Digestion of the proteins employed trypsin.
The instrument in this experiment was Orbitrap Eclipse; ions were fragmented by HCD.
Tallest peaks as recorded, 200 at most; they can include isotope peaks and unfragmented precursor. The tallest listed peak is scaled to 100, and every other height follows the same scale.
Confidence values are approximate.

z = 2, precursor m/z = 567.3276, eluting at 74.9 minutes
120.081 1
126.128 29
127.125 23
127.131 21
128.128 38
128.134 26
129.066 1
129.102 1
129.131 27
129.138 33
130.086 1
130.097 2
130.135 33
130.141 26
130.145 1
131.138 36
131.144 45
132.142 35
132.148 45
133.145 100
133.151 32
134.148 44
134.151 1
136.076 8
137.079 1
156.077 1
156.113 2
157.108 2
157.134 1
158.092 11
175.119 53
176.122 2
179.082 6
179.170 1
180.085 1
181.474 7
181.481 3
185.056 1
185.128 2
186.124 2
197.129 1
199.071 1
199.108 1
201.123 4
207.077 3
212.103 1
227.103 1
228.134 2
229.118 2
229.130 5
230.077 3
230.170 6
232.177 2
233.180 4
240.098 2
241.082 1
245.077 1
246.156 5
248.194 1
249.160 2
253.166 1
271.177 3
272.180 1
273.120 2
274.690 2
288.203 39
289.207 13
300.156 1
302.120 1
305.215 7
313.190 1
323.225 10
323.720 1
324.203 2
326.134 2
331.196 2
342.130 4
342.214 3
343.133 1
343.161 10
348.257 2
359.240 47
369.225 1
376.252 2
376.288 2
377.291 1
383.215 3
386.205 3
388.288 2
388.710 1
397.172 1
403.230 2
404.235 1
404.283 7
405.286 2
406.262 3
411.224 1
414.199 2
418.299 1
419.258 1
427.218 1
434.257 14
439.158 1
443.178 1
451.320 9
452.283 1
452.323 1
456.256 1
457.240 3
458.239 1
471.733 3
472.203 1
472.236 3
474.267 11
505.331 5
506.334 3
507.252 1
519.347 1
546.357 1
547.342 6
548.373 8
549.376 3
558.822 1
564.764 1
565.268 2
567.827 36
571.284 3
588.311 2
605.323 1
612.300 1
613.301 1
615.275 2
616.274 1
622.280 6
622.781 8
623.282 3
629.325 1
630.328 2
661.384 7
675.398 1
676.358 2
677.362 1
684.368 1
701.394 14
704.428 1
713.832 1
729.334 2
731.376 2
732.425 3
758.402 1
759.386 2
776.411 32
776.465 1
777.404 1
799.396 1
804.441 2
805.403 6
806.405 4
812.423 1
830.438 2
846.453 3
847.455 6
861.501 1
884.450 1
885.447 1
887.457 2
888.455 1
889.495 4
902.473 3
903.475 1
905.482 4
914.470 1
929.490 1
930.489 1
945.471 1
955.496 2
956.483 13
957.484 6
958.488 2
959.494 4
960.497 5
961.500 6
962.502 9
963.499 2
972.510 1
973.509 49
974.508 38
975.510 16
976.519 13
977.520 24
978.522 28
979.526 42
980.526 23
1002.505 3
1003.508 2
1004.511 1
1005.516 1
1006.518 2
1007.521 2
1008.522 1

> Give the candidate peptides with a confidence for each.
[+304.2071]-VTPEDLR - fairly confident, 90%

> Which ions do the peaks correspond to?
- 126.13: reporter
- 127.13: reporter
- 127.13: reporter
- 128.13: reporter
- 128.13: reporter
- 129.13: reporter
- 129.14: reporter
- 130.14: reporter
- 130.14: reporter
- 130.15: reporter
- 131.14: reporter
- 131.14: reporter
- 132.14: reporter
- 132.15: reporter
- 133.15: reporter
- 133.15: reporter
- 134.15: reporter
- 134.15: reporter
- 157.11: y_1-H2O+
- 158.09: y_1-NH3+
- 175.12: y_1+
- 176.12: y_1+ isotope
- 271.18: y_2-NH3+
- 272.18: y_2-NH3+ isotope
- 288.20: y_2+
- 289.21: y_2+ isotope
- 305.22: whole tag
- 376.29: a_1+
- 377.29: a_1+ isotope
- 386.21: y_3-NH3+
- 403.23: y_3+
- 404.24: y_3+ isotope
- 404.28: b_1+
- 405.29: b_1+ isotope
- 505.33: b_2+
- 506.33: b_2+ isotope
- 612.30: y_5-NH3+
- 629.33: y_5+
- 846.45: b_5+

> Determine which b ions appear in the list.
b1, b2 and b5.

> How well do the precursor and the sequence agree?
That is an error of -0.6 ppm, since the calculated m/z is 567.3279.